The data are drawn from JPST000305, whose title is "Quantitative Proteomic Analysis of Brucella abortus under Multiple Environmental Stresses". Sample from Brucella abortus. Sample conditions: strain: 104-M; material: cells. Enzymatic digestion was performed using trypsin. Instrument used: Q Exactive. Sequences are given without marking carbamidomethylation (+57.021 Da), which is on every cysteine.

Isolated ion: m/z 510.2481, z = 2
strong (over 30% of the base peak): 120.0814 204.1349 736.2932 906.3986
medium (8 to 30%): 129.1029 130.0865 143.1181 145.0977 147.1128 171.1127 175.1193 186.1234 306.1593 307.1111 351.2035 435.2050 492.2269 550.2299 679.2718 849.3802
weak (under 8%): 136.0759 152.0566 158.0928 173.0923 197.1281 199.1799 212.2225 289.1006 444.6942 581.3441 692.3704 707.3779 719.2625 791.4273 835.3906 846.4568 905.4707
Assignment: LGLGEDEMR (almost certain)
PTMs: none
Monoisotopic mass: 1018.4753 Da
Organism: Brucella abortus
Precursor neutral mass: 1018.482 Da
Annotation: 175.1193: y1 | 306.1593: y2 | 435.2050: y3 | 550.2299: y4 | 679.2718: y5 | 736.2932: y6 | 849.3802: y7 | 906.3986: y8 | 171.1127: b2 | 158.0928: y1-NH3 | 719.2625: y6-NH3 | 444.6942: y8-H2O²⁺ | 143.1181: a2